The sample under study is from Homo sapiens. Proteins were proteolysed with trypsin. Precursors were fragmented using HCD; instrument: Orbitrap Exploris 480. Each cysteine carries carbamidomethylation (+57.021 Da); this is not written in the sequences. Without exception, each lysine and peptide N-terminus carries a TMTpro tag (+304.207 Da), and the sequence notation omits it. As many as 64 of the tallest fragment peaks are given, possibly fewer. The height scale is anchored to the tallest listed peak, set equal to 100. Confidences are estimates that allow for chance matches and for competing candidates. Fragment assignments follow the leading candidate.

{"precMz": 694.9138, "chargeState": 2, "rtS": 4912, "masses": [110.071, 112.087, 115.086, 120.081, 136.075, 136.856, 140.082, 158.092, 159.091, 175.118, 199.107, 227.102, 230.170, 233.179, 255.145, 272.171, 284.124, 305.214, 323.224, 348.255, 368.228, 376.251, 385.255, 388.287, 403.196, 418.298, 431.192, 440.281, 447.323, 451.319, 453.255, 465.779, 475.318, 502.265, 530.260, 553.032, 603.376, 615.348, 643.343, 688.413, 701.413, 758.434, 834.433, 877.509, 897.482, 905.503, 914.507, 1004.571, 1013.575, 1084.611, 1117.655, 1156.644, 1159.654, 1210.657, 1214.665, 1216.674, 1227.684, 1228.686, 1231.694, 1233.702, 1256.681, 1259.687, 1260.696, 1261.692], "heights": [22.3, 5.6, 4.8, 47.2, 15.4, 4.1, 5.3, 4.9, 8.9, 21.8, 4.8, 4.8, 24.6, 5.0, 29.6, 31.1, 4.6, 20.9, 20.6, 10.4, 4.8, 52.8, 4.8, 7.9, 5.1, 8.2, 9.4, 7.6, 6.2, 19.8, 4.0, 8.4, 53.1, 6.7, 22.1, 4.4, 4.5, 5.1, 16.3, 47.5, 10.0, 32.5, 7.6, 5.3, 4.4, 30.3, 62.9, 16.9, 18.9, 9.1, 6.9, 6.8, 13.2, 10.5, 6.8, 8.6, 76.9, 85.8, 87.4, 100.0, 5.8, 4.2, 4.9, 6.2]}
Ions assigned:
ion	m/z
Imm-R-NH3	112.087
Imm-F	120.081
y1-NH3+	158.092
y1+	175.118
internal-PE-CO	199.107
internal-PE	227.102
y2-NH3+	255.145
y2+	272.171
internal-PEG	284.124
tag ion	305.214
a1+	348.255
y3-NH3+	368.228
b1+	376.251
y3+	385.255
internal-PEGF	431.192
a2+	447.323
b2+	475.318
internal-PEGFV	530.260
internal-PEGFVI	643.343
y6+	688.413
b4+	701.413
b5+	758.434
a6+	877.509
y8-NH3+	897.482
b6+	905.503
y8+	914.507
b7+	1004.571
y9+	1013.575
b8+	1117.655
Ranking:
  AVPEGFVIPR - 0.99
Mods: only the fixed ones; Monoisotopic mass: 1387.8148 Da; Precursor error: -1.3 ppm; Share of listed intensity explained: 49%; Bonds covered: 8 of 9; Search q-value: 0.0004; Protein: Nicotinamide phosphoribosyltransferase (NAMPT, P43490); Protein positions: 118-127; Organism: Homo sapiens; Order not fixed by the main ion series: P3-E4